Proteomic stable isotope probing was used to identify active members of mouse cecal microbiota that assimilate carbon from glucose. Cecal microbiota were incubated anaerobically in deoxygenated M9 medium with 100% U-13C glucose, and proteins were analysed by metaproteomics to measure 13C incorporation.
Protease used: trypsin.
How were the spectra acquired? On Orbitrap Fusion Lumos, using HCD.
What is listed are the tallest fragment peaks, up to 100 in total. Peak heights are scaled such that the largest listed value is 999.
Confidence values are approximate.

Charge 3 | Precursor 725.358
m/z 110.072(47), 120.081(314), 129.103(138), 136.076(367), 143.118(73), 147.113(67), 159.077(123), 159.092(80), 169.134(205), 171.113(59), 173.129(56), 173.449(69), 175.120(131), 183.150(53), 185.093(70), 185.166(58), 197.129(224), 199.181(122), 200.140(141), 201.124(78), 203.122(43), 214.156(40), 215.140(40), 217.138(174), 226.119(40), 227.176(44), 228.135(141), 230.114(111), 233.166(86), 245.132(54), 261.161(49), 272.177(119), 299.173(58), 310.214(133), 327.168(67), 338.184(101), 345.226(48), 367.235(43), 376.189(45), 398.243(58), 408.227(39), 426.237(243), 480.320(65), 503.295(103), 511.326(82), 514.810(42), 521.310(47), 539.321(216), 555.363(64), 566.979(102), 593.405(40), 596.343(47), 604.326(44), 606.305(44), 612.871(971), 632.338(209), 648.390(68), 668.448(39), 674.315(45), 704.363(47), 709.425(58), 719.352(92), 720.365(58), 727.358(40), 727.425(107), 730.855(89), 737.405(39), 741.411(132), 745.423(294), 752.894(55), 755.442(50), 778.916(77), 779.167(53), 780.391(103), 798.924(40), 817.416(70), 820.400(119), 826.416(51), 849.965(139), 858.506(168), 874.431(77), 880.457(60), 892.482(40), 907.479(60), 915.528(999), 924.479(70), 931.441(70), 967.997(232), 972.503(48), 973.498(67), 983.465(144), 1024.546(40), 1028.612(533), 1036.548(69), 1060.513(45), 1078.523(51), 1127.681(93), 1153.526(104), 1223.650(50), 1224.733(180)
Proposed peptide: LGAYDIAPGYGIYTDMNAIR
Conf.: 0.80
Also possible: LGAYDIAPGYGLYTDMNAIR, probability 0.10
Leucine and isoleucine cannot be told apart here.
Observed mass: 2173.052 Da
Identified fragments (top candidate): 175.12 y1, 604.33 y5, 719.35 y6, 820.40 y7, 983.47 y8, 171.11 b2, 704.36 b7, 1078.52 b11, 1060.51 b11-18, 143.12 a2, 214.16 a3, 136.08 immonium Y